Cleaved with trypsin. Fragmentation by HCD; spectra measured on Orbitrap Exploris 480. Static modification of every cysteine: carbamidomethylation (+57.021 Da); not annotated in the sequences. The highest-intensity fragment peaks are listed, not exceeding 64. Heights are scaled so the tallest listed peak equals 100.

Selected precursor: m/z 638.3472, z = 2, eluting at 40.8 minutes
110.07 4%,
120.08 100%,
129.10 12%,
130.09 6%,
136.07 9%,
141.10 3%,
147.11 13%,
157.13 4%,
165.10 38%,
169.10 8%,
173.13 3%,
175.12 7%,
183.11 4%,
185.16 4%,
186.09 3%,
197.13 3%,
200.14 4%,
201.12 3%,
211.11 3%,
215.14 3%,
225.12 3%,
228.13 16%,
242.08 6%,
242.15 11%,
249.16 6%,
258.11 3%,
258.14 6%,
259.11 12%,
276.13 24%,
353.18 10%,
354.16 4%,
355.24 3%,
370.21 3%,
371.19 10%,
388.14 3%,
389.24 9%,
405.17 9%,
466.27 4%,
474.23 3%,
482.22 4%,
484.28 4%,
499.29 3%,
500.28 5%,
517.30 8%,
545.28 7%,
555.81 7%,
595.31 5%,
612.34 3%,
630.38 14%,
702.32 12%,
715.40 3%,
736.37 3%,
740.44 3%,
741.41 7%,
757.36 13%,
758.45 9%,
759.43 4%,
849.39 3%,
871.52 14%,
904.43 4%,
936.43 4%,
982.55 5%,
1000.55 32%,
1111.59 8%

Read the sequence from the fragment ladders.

With m/z 638.3472 and charge 2+, the precursor has a neutral mass of 1274.680 Da.

From the C-terminus, the y series, with water plus one proton (19.018) as its origin:
y1 147.11: +128.09 = K
y3 389.24: +242.13 = possibly E + L/I, or K + N (order not shown)
y4 517.30: +128.06 = Q
y5 630.38: +113.08 = L/I
y6 758.45: +128.07 = Q
y7 871.52: +113.07 = L/I
Delta mass, final y ion to intact peptide (MH+): 404.17 = an unresolved gap

Series: b; read from: N-terminus; start: a proton (1.007):
b2 276.13: +275.12 = possibly F + Q, or K + M(+15.99) (order not shown)
b3 405.17: +129.04 = E
b ion 1000.55: +595.38 = an unresolved gap
Remainder from the last b ion to MH+ minus water: 257.13 = possibly A + W, or E + K (order not shown)

The complement of y 389.24 lies 113.10 from b 1000.55: L/I
The complement of y 147.11 lies 129.03 from b 1000.55: E

Partial sequence: (275.12 Da)ELQLQLEK. Mass does not tell L from I, so L stands for either.

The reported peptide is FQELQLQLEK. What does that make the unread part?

- FQ: calculated 275.127, observed 275.12
The peptide's calculated mass is 1274.687 Da.

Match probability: 99%
What each peak is: 120.08 Imm-F, 129.10 y1-H2O, 130.09 y1-NH3, 147.11 y1, 242.15 int LQ, 258.11 int QE, 258.14 y2-H2O, 259.11 b2-NH3, 276.13 b2, 353.18 int QEL-H2O, 355.24 int LQL, 370.21 int QLQ, 371.19 int QEL, 388.14 b3-NH3, 389.24 y3, 405.17 b3, 484.28 int ELQL, 499.29 y4-H2O, 500.28 y4-NH3, 517.30 y4, 555.81 y9-H2O 2+, 630.38 y5, 740.44 y6-H2O, 741.41 y6-NH3, 758.45 y6, 871.52 y7, 1000.55 b8, 1111.59 b9-H2O